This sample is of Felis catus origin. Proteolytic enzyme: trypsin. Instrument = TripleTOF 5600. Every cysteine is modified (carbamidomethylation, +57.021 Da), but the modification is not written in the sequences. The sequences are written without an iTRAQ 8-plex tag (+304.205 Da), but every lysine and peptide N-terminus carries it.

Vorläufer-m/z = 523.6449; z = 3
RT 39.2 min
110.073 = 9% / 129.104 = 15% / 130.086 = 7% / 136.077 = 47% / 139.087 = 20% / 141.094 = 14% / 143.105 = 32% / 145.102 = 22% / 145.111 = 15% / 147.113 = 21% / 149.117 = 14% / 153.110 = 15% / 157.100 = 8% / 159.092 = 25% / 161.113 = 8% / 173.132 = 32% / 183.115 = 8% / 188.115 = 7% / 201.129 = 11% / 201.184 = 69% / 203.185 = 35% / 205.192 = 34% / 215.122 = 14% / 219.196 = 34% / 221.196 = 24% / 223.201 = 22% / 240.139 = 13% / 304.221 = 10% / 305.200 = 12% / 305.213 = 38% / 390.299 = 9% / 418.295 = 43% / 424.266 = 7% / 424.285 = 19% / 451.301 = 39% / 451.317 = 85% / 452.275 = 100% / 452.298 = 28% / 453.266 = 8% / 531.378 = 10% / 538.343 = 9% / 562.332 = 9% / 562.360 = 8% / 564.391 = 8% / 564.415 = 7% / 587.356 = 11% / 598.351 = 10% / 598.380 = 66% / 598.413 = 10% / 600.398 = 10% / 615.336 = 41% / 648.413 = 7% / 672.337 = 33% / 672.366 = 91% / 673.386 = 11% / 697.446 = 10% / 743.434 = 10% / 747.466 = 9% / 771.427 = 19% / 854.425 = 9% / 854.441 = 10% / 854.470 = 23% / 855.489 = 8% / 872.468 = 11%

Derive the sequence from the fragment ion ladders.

The precursor ion at m/z 523.6449 carries charge 3+, so its neutral mass is 1567.913 Da.

y ions read from the C-terminal end; the starting point is water plus a proton (19.018):
y1 451.317: +432.299 = K(+304.21)
y2 598.380: +147.063 = F
y3 697.446: +99.066 = V
Step from the last y ion to MH+: 871.47 = a gap, left open

b ions, from the N-terminus, starting at a proton (1.007):
b1 452.275: +451.268 = F with the terminal +304.21
b2 615.336: +163.061 = Y
b3 672.366: +57.030 = G
b4 771.427: +99.061 = V
b5 872.468: +101.041 = T
Going from the last b ion to the whole peptide (MH+ minus water): 678.44 = a gap, left open

Match = FYGVTVFK, mass (calc.) = 1567.922 Da.

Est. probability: 0.99
What each peak is:
- b(1), 452.275
- b(3), 672.366
- y(1), 451.317
- y(2), 598.380
- imm. Y, 136.077
- b(2), 615.336
- b(5)-H2O, 854.470
- b(4), 771.427
- a(1), 424.285
- b(5), 872.468
- a(4), 743.434
- y(3), 697.446